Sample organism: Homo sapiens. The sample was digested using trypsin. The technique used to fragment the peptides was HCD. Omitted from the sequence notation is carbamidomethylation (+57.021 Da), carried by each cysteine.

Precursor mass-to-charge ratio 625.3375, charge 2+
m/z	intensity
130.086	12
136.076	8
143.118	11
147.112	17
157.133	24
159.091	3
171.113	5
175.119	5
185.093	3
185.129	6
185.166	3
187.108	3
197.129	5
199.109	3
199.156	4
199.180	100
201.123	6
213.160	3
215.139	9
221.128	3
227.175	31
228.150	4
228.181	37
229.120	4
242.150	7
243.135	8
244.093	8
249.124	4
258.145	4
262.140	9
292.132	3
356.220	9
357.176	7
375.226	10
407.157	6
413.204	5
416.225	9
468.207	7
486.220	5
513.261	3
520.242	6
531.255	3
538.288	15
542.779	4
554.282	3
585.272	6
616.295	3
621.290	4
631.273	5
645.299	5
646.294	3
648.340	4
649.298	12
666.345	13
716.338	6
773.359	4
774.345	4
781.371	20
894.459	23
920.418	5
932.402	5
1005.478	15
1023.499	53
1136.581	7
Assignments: y1 at 147.112; y2 at 262.140; y3 at 375.226; y4 at 538.288; y5 at 666.345; y6 at 781.371; y7 at 894.459; y8 at 1023.499; y9 at 1136.581; b2 at 227.175; b3 at 356.220; y1-NH3 at 130.086; y5-H2O at 648.340; y8-H2O at 1005.478; a2 at 199.180; int. LD-CO at 201.123; int. IE-CO at 215.139; int. LD at 229.120; int. IE at 243.135; int. DQ at 244.093; int. QY at 292.132; int. LDQ at 357.176; int. DQY at 407.157; int. ELDQ at 486.220; int. LDQY at 520.242; immonium Y at 136.076
Ranked matches:
#1 LIELDQYLDK	0.99
Chemical formula: C57H92N12O19
Calculated monoisotopic mass: 1248.6602 Da
Error: +0.2 ppm
Explained intensity: 64%